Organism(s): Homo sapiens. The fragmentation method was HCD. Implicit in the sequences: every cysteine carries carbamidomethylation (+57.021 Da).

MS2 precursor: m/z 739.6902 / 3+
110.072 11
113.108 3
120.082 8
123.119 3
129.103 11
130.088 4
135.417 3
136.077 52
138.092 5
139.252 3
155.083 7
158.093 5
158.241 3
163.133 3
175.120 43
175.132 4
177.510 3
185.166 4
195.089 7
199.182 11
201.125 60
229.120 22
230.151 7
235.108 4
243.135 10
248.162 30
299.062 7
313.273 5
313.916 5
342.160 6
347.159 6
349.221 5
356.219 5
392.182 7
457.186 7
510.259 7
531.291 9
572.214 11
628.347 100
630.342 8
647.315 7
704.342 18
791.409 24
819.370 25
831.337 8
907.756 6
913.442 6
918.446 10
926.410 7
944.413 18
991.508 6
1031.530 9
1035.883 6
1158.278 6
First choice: FGHSTEGDILELVDGHFDTK, very high
Mods: none | Calculated mass: 2216.0386 Da | Precursor mass error: +4.6 ppm | Bond coverage: 10 of 19 | Protein: Enolase-phosphatase E1 (ENOPH1, Q9UHY7) | Species: Homo sapiens | Order not fixed by the main ion series: F1-H3, S4-D8, L10-E11, F17-D18, T19-K20
Peaks accounted for: 248.162 -> y2 | 510.259 -> y4 | 647.315 -> y5 | 704.342 -> y6 | 819.370 -> y7 | 918.446 -> y8 | 1031.530 -> y9 | 342.160 -> b3 | 831.337 -> b8 | 944.413 -> b9 | 129.103 -> y1-H2O | 130.088 -> y1-NH3 | 230.151 -> y2-H2O | 926.410 -> b9-H2O | 356.219 -> internal-ILE | 457.186 -> internal-DGHF | 110.072 -> H immonium | 120.082 -> F immonium